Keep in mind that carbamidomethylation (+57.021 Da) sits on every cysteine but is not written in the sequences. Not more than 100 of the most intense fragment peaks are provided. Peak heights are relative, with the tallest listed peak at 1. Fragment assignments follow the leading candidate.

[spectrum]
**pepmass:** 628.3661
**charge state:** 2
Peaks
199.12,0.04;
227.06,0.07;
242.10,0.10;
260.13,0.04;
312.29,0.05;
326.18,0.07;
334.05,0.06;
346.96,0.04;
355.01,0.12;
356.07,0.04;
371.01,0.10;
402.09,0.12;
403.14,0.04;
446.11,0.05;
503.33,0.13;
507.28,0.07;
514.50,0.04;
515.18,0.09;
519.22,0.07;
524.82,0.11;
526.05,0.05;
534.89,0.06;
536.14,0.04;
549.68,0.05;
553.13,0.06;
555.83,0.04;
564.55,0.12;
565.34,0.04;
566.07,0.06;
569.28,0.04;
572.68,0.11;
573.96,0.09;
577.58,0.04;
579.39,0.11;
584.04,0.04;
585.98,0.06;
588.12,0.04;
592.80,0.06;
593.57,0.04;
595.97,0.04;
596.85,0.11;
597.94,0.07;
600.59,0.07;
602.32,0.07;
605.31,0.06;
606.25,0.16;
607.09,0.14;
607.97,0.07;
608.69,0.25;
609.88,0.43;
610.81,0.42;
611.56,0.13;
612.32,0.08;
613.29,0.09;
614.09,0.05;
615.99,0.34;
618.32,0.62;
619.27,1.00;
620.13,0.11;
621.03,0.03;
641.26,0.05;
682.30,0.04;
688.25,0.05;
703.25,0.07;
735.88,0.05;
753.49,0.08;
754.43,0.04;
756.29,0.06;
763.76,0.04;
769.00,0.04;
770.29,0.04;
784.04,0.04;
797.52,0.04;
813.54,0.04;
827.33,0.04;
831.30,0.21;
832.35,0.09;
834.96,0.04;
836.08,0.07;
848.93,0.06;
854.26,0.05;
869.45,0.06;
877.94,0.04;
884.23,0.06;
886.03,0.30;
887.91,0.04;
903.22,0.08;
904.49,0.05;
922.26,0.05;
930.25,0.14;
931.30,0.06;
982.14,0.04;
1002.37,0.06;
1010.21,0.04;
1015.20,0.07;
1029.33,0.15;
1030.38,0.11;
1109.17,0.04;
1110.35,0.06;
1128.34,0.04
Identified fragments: y4 (402.09), y5 (503.33), y6 (573.96), y7 (703.25), y8 (831.30), y9 (930.25), y10 (1029.33), y10^2+ (515.18), b2 (227.06), b3 (326.18), b5 (553.13), b6 (682.30), b8 (854.26), b5-NH3 (536.14), a2 (199.12), parent-H2O^2+ (619.27), y4 M+1 (403.14), y8 M+1 (832.35), y9 M+1 (931.30), y10 M+1 (1030.38)
ID: ILVVQEATGPTK - confident
Molecular formula: C56H98N14O18
Calculated mass: 1254.7184 Da
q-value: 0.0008
Precursor neutral mass: 1254.718 Da
Order taken from the database: G9-K12

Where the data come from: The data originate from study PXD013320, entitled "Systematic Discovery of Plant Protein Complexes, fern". The sample analysed here came from Ceratopteris richardii. Sample conditions: run type: fraction series; material: frond extract; extract: native extract, size exclusion chromatography. Digestion protease: trypsin. The experiment used Orbitrap Fusion as its mass spectrometer. MS2 resolution: low (0.5 m/z tolerance).